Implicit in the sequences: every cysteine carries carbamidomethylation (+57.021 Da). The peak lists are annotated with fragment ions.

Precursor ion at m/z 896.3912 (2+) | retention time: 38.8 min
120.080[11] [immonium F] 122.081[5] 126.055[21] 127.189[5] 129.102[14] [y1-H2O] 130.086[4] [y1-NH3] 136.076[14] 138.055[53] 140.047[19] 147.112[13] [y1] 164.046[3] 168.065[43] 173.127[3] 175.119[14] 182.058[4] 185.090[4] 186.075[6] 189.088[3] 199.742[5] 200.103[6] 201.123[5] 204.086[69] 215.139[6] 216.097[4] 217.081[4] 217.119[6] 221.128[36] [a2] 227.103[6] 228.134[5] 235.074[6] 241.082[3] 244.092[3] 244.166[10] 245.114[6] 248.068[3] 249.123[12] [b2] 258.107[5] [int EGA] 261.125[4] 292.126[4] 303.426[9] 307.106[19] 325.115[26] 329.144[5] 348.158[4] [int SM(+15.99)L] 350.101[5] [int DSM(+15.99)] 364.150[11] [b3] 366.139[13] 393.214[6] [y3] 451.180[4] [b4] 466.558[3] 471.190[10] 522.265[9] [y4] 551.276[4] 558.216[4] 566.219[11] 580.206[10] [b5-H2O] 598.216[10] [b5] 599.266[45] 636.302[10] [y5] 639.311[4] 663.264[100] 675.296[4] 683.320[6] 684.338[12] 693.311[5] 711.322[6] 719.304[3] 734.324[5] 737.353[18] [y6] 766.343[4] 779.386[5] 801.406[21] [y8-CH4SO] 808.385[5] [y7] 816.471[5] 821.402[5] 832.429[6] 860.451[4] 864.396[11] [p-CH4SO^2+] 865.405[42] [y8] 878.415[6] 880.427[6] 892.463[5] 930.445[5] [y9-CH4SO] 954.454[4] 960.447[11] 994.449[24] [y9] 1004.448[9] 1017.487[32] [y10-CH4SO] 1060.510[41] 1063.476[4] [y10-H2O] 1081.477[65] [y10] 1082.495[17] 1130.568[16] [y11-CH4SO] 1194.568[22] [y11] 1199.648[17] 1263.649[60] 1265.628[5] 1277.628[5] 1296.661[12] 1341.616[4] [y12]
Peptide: TFDSM(+15.99)LSEGATNEM(+15.99)VK, confident
Elemental formula: C73H118N18O30S2; Calculated mass: 1790.7703 Da; Explained intensity: 33%; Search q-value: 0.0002; Source protein: glutathione-disulfide reductase (Gsr, A0A2B4RQZ5); Protein's organism: Stylophora pistillata; Measured neutral mass: 1790.768 Da

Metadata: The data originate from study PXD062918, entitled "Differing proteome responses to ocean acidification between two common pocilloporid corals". This sample is of Stylophora pistillata origin. Conditions of this sample: material: whole body tissue; treatment: seawater pCO2 ~480 ppm (control); time: 62 days; medium: seawater at 28 C; method: Q Exactive HF, label-free. The enzyme used for digestion was trypsin. Note that fragmentation was by HCD.